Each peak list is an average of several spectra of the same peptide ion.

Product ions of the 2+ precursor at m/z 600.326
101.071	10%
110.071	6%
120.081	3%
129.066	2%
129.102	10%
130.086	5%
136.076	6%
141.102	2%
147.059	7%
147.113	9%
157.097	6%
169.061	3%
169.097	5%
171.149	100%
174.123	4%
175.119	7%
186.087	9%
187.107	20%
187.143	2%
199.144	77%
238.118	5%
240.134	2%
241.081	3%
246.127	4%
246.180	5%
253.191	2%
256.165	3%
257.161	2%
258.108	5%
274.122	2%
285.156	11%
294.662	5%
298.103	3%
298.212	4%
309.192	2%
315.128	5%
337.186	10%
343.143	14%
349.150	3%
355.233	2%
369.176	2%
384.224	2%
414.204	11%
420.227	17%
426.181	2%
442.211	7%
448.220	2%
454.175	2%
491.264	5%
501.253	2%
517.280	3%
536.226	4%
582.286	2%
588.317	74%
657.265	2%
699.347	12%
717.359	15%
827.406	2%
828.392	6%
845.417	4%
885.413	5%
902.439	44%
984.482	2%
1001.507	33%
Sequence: VVVGQEPAC(pam)VK
Match probability: 99%
Modifications: propionamide on C9
Calculated mass: 1198.6380 Da
Protein's organism: Escherichia coli
Matched peaks: {"147.113": "y1", "246.180": "y2", "420.227": "y3", "491.264": "y4", "588.317": "y5", "294.662": "y5 2+", "717.359": "y6", "845.417": "y7", "902.439": "y8", "1001.507": "y9", "501.253": "y9 2+", "199.144": "b2", "298.212": "b3", "355.233": "b4", "129.102": "y1-H2O", "130.086": "y1-NH3", "699.347": "y6-H2O", "827.406": "y7-H2O", "828.392": "y7-NH3", "414.204": "y7-H2O 2+", "885.413": "y8-NH3", "984.482": "y9-NH3", "171.149": "a2", "141.102": "int PA-CO", "157.097": "int VG", "169.097": "int PA", "186.087": "int GQ", "246.127": "int C(pam)V-CO", "256.165": "int VVG", "258.108": "int QE", "274.122": "int C(pam)V", "285.156": "int VGQ", "315.128": "int GQE", "343.143": "int PAC(pam)", "384.224": "int VVGQ", "442.211": "int PAC(pam)V", "101.071": "Imm-Q"}

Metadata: The sample was taken from Escherichia coli. Method used for fragmentation: HCD.